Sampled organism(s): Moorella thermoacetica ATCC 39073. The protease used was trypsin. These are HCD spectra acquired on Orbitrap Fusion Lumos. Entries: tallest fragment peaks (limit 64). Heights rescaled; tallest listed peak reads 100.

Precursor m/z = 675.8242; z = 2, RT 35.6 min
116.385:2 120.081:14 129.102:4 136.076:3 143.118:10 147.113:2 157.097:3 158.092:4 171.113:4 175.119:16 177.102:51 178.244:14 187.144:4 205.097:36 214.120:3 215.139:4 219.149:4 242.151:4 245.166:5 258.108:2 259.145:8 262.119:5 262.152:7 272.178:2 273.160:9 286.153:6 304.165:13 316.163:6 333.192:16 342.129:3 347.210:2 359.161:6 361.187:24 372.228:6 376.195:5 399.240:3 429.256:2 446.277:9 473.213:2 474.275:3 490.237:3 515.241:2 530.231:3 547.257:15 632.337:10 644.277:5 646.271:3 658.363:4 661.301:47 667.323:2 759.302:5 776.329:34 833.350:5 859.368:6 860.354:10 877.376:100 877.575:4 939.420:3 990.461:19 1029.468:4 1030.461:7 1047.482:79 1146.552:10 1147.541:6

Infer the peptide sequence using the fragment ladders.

With a charge of 2+, the precursor at m/z 675.8242 amounts to 1349.634 Da as a neutral molecule.

Here is the y series, read from the C-terminus and starting from water plus a proton (19.018):
y1 175.119: +156.101 = R
y2 262.152: +87.033 = S
y3 376.195: +114.043 = N
y4 490.237: +114.042 = N
y5 547.257: +57.020 = G
y6 661.301: +114.044 = N
y7 776.329: +115.028 = D
y8 877.376: +101.047 = T
y9 990.461: +113.085 = L/I
y10 1047.482: +57.021 = G
y11 1146.552: +99.070 = V
Interval from the last y ion to the full peptide (MH+): 204.09 = tentatively F + G, order unknown

Series: b; read from: N-terminus; start: a proton (1.007):
b2 205.097: +204.090 = tentatively F + G, order unknown
b3 304.165: +99.068 = V
b4 361.187: +57.022 = G
b5 474.275: +113.088 = L/I

Combined: <gap 204.090>VGLTDNGNNSR. These steps give only the mass of each gap. L = Leu or Ile.

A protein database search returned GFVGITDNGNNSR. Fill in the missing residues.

204.090: GF, 204.090 by calculation
Whole peptide: calculated 1349.632 Da, measured 1349.634.

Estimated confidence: 0.99
Ions assigned: imm. F = 120.081, int. VG-CO = 129.102, int. GI-CO = 143.118, int. VG = 157.097, y1-NH3 = 158.092, int. GI = 171.113, y1 = 175.119, a2 = 177.102, int. IT-CO = 187.144, b2 = 205.097, int. IT = 215.139, y2 = 262.152, b3-H2O = 286.153, b3 = 304.165, a4 = 333.192, b4 = 361.187, y3 = 376.195, a5 = 446.277, y4-NH3 = 473.213, b5 = 474.275, y4 = 490.237, y10-H2O^2+ = 515.241, y5-NH3 = 530.231, y5 = 547.257, y6-NH3 = 644.277, y6 = 661.301, y7-NH3 = 759.302, y7 = 776.329, y8-H2O = 859.368, y8-NH3 = 860.354, y8 = 877.376, y9 = 990.461, y10-H2O = 1029.468, y10-NH3 = 1030.461, y10 = 1047.482, y11 = 1146.552